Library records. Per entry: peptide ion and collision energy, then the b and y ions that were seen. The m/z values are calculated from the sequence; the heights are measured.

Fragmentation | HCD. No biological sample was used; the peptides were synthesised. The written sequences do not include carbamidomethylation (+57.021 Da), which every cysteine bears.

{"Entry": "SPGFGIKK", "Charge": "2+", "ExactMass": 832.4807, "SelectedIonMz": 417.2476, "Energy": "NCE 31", "ms2": {"147.113": [470, "y1"], "185.092": [290, "b2"], "242.114": [110, "b3"], "275.208": [130, "y2"], "325.205": [50, "y6^2+"], "373.732": [1000, "y7^2+"], "445.313": [190, "y4"], "592.382": [150, "y5"], "649.403": [700, "y6"], "746.456": [110, "y7"]}}

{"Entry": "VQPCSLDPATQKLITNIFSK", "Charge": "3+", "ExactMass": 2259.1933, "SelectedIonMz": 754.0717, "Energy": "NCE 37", "ms2": {"147.113": [240, "y1"], "228.134": [1000, "b2"], "234.145": [580, "y2"], "325.187": [20, "b3"], "381.213": [640, "y3"], "494.297": [160, "y4"], "532.329": [50, "y9^2+"], "608.340": [180, "y5"], "646.882": [40, "y11^2+"], "682.401": [30, "y12^2+"], "709.388": [500, "y6"], "730.927": [570, "y13^2+"], "788.441": [80, "y14^2+"], "822.472": [420, "y7"], "826.937": [30, "b15^2+"], "844.983": [40, "y15^2+"], "888.499": [100, "y16^2+"], "935.556": [380, "y8"], "1017.040": [110, "y18^2+"], "1063.651": [290, "y9"], "1191.710": [90, "y10"], "1292.757": [90, "y11"], "1363.794": [40, "y12"], "1460.847": [380, "y13"], "1575.874": [50, "y14"], "1775.990": [20, "y16"]}}

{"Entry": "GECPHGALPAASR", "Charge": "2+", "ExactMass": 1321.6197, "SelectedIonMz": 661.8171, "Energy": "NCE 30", "ms2": {"175.119": [70, "y1"], "187.071": [30, "b2"], "262.151": [30, "y2"], "333.188": [30, "y3"], "347.102": [260, "b3"], "404.225": [20, "y4"], "440.243": [780, "y9^2+"], "488.770": [850, "y10^2+"], "501.278": [520, "y5"], "568.785": [450, "y11^2+"], "581.214": [210, "b5"], "614.362": [240, "y6"], "638.235": [80, "b6"], "685.399": [180, "y7"], "709.272": [170, "b7"], "742.421": [1000, "y8"], "822.356": [240, "b8"], "879.480": [340, "y9"], "976.532": [660, "y10"], "990.446": [20, "b10"], "1061.483": [20, "b11"], "1136.563": [30, "y11"]}}

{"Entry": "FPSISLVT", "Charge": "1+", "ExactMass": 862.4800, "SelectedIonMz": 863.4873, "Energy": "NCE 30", "ms2": {"120.066": [106, "y1"], "245.128": [553, "b2"], "332.160": [1000, "b3"], "445.245": [424, "b4"], "532.277": [600, "b5"], "645.361": [741, "b6"], "716.419": [647, "y7"], "744.429": [365, "b7"]}}

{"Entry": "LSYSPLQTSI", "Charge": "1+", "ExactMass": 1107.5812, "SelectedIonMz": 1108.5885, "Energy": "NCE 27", "ms2": {"201.123": [20, "b2"], "219.134": [20, "y2"], "364.187": [20, "b3"], "448.240": [120, "y4"], "451.219": [110, "b4"], "548.271": [110, "b5"], "561.324": [20, "y5"], "658.377": [1000, "y6"], "661.356": [120, "b6"], "745.409": [210, "y7"], "789.414": [200, "b7"], "890.462": [170, "b8"], "908.472": [50, "y8"], "995.504": [30, "y9"]}}